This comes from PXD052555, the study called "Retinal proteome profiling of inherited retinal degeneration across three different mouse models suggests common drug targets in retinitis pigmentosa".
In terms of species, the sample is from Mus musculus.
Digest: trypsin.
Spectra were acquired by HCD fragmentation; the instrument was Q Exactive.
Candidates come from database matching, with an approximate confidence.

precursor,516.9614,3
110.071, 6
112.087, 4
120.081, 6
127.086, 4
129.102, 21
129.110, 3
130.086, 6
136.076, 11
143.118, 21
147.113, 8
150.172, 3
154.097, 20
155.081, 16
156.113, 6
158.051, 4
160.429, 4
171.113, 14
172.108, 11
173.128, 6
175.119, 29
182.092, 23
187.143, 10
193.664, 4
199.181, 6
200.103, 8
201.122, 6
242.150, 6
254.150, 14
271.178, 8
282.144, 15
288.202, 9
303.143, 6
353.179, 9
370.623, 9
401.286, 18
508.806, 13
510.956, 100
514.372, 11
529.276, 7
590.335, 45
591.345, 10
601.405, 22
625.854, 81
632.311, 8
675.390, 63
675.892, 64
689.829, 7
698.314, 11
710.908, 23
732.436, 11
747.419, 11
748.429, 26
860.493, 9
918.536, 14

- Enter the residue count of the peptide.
  13 amino acid residues.

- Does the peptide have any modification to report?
  No reportable modification.

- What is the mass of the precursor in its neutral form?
  1547.862 Da, i.e. (m/z − 1.00728) × 3.

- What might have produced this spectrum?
  1. QAVAYRQMSLLLR 0.99

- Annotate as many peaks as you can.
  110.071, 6 n/a
112.087, 4 imm(R-NH3)
120.081, 6 n/a
127.086, 4 n/a
129.102, 21 n/a
129.110, 3 n/a
130.086, 6 n/a
136.076, 11 imm(Y)
143.118, 21 int(AV-CO)
147.113, 8 n/a
150.172, 3 n/a
154.097, 20 n/a
155.081, 16 n/a
156.113, 6 n/a
158.051, 4 n/a
160.429, 4 n/a
171.113, 14 int(AV)
172.108, 11 a2
173.128, 6 int(SL-CO)
175.119, 29 y1
182.092, 23 b2-H2O
187.143, 10 n/a
193.664, 4 n/a
199.181, 6 n/a
200.103, 8 b2
201.122, 6 int(SL)
242.150, 6 int(AVA)
254.150, 14 n/a
271.178, 8 a3
282.144, 15 b3-NH3
288.202, 9 y2
303.143, 6 n/a
353.179, 9 b4-NH3
370.623, 9 n/a
401.286, 18 y3
508.806, 13 y8++
510.956, 100 prec-H2O+++
514.372, 11 y4
529.276, 7 n/a
590.335, 45 y9++
591.345, 10 n/a
601.405, 22 y5
625.854, 81 y10++
632.311, 8 n/a
675.390, 63 y11++
675.892, 64 y11++ isotope
689.829, 7 n/a
698.314, 11 n/a
710.908, 23 y12++
732.436, 11 y6
747.419, 11 n/a
748.429, 26 n/a
860.493, 9 y7
918.536, 14 n/a